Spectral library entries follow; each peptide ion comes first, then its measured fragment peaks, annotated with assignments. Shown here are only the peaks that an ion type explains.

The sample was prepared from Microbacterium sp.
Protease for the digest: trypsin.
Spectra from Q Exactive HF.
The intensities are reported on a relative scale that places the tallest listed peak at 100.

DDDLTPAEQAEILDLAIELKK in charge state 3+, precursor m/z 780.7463
169.0975/15 <internal PA>
197.1292/6 <internal LT-H2O>
201.0872/7 <internal AE>
201.1241/16 <internal DL-CO>
203.0663/13 <a2>
215.1392/13 <internal LT>
229.1198/5 <internal DL>
231.0615/53 <b2>
275.2085/7 <y2>
298.1404/21 <internal PAE>
328.0774/6 <b3-H2O>
329.1472/5 <internal AEQ>
330.1636/7 <internal DLT>
346.0883/100 <b3>
388.2902/6 <y3>
426.2005/14 <internal PAEQ>
459.1768/5 <b4>
497.2359/4 <internal PAEQA>
517.3360/14 <y4>
560.2244/14 <b5>
626.2809/17 <internal PAEQAE>
701.4659/5 <y6>
814.5379/13 <y7>
911.5704/14 <y8-H2O>
929.5580/13 <y8>
1042.6562/23 <y9>
1155.7356/14 <y10>
1284.7609/12 <y11>
1355.7983/14 <y12>
Certainty: 99%

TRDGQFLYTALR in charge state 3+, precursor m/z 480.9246
101.0714/4 <imm(Q)>
112.0876/4 <imm(R-NH3)>
120.0811/100 <imm(F)>
136.0757/58 <imm(Y)>
145.0965/3 <internal TA-CO>
158.0923/3 <y1-NH3>
173.0919/3 <internal TA>
175.1193/39 <y1>
271.1757/5 <y2-NH3>
288.2032/4 <y2>
359.2408/15 <y3>
460.2874/51 <y4>
530.2697/4 <a5>
558.2628/32 <b5>
605.3394/9 <y5-H2O>
623.3514/82 <y5>
677.3371/30 <a6>
705.3310/47 <b6>
736.4328/10 <y6>
790.4169/11 <a7>
818.4174/10 <b7>
Certainty: 99%

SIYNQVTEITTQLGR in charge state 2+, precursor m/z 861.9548
136.0762/93 <imm(Y)>
173.1286/63 <a2>
175.1191/26 <y1>
201.1233/18 <b2>
232.1403/24 <y2>
243.1098/23 <internal NQ>
278.1140/13 <internal YN>
345.2255/14 <y3>
406.1702/21 <internal YNQ>
675.3765/42 <y6>
788.4651/21 <y7>
917.5089/14 <y8>
1018.5616/100 <y9>
1117.6261/49 <y10>
1118.6293/56 <y10 iso1>
Certainty: 99%

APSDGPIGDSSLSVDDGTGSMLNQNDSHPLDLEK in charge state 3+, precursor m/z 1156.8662
256.1293/9 <b3>
258.1451/10 <y2-H2O>
276.1558/12 <y2>
300.1194/17 <internal PSD>
357.1391/9 <internal PSDG>
371.1577/20 <b4>
389.2389/30 <y3>
428.1809/16 <b5>
504.2671/20 <y4>
567.2773/10 <internal PSDGPI>
568.2937/9 <internal PLDLE>
610.3224/15 <a7>
638.3154/28 <b7>
714.4033/100 <y6>
810.3618/18 <b9>
851.4706/10 <y7>
938.4938/24 <y8>
1053.5250/10 <y9>
1079.4934/8 <b12-H2O>
1097.5175/16 <b12>
1166.5358/8 <b13-H2O>
1167.5576/23 <y10>
1278.6041/10 <y11-NH3>
1283.6108/10 <b14>
1295.6173/7 <y11>
1296.6125/7 <y11 iso1>
1392.6428/11 <y12-NH3>
1398.6350/8 <b15>
1399.6392/10 <b15 iso1>
1409.6648/31 <y12>
1513.6545/11 <b16>
1522.7383/16 <y13>
1523.7433/19 <y13 iso1>
Certainty: 98%